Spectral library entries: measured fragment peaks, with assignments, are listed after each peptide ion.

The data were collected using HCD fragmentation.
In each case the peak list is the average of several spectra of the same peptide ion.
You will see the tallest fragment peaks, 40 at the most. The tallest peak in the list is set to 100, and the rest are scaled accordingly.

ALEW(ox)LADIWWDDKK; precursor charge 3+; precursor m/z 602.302
157.132	100	a2
159.091	21	Imm-W
175.085	10	?
185.127	53	b2
270.158	10	?
275.206	23	y2
288.168	7	?
300.151	10	int. LAD
314.112	12	int. EW(ox)-H2O
314.169	7	b3
332.123	8	int. EW(ox)
390.231	10	y3
427.194	7	?
484.216	9	?
505.260	12	y4
588.786	6	y9²⁺
589.285	10	?
597.289	8	?
613.255	6	?
645.326	6	y10²⁺
645.826	12	?
653.823	5	?
691.336	20	y5
737.354	15	y11-H2O²⁺
737.857	28	y11-NH3²⁺
746.358	14	y11²⁺
746.861	19	y11²⁺+i
801.873	13	y12-H2O²⁺
802.379	31	y12-NH3²⁺
810.879	21	y12²⁺
811.383	30	y12²⁺+i
875.394	5	?
877.411	16	y6
990.489	6	y7
1105.529	7	y8
1106.519	8	y8+i
1176.556	11	y9
1177.562	17	?
1192.565	6	?
1290.646	6	?
Confidence in the match: very high, 99%